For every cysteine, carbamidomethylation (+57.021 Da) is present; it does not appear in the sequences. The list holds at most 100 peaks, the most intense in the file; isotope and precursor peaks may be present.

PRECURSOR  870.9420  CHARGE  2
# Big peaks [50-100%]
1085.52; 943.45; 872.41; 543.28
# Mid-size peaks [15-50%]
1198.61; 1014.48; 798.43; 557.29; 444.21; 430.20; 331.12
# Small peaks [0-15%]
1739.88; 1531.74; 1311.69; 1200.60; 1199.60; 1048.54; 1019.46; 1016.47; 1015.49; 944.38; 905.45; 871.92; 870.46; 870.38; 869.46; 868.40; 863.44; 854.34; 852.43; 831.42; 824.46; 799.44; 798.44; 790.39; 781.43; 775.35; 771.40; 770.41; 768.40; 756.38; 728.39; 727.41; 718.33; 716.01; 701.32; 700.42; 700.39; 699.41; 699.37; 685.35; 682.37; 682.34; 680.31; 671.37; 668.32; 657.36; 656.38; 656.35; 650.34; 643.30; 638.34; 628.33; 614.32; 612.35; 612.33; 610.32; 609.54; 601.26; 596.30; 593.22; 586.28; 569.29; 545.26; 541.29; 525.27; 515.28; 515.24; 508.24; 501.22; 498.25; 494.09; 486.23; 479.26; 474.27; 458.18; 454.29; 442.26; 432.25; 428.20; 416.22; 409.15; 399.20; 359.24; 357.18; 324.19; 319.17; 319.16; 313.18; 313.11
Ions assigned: 359.24 is y3, 474.27 is y4, 718.33 is y6, 775.35 is y7, 943.45 is y9, 1014.48 is y10, 1085.52 is y11, 1198.61 is y12, 1311.69 is y13, 430.20 is b4, 543.28 is b5, 656.35 is b6, 727.41 is b7, 798.43 is b8, 586.28 is y5-NH3, 701.32 is y6-NH3, 428.20 is y8-NH3 2+, 525.27 is b5-H2O, 638.34 is b6-H2O, 852.43 is b9-NH3, 515.28 is a5, 331.12 is int(SDQ), 357.18 is int(DQI), 444.21 is int(SDQI), 799.44 is b8 M+1, 1015.49 is y10 M+1, 1199.60 is y12 M+1
Suggested sequence: VSDQIIAAAPGDEDAIR
Match probability: 0.99
Molecular formula: C73H121N21O28 | Backbone bonds with an ion: 9 of 16 | Order taken from the database: V1-Q4, A9-P10, D12-E13, A15-R17

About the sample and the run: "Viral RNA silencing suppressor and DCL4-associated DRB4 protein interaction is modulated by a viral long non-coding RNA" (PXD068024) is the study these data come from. Organism: Nicotiana benthamiana. Agroinfiltrated leaves; biotin 200 µM for 6 h; RIPA lysis, desalting, streptavidin bead enrichment, on-bead trypsin digestion; nanoElute 2 with timsTOF Pro 2, DDA. Anti-Flag immunoprecipitation runs on Q Exactive Plus. Conditions of this sample: material: leaf; treatment: TurboID-EYFP-p14 (bait); extract: streptavidin enrichment of biotinylated proteins; dose: 200 µM biotin; time: 40 h post-infiltration plus 6 h biotin; method: timsTOF Pro 2, DDA. Digestion of the proteins employed trypsin.